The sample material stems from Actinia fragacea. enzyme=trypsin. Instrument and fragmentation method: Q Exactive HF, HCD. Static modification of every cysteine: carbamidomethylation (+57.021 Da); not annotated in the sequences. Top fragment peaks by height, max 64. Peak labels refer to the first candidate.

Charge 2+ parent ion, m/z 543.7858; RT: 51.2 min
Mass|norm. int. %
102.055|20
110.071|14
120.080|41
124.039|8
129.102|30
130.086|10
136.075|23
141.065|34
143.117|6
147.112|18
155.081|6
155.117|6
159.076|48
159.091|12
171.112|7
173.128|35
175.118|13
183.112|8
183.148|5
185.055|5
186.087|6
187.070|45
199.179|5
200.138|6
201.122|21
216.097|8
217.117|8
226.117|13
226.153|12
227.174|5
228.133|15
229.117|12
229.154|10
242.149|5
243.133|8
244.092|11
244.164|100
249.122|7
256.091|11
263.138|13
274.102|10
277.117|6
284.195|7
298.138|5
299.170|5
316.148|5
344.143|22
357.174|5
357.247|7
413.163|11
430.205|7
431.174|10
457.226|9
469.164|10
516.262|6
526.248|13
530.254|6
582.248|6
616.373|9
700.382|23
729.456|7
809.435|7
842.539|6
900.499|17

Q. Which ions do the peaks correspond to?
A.
244.16 → y2
159.08 → a2
187.07 → b2
129.10 → y1-H2O
700.38 → y6
344.14 → int IDD
102.06 → imm(E)
147.11 → y1
900.50 → y8
226.15 → y2-H2O
256.09 → b3-H2O
431.17 → int SIDD
274.10 → b3
130.09 → y1-NH3
457.23 → int IDDL
357.25 → y3
298.14 → int SID-H2O
316.15 → int SID

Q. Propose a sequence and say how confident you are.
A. GESIDDLIPK (near certain)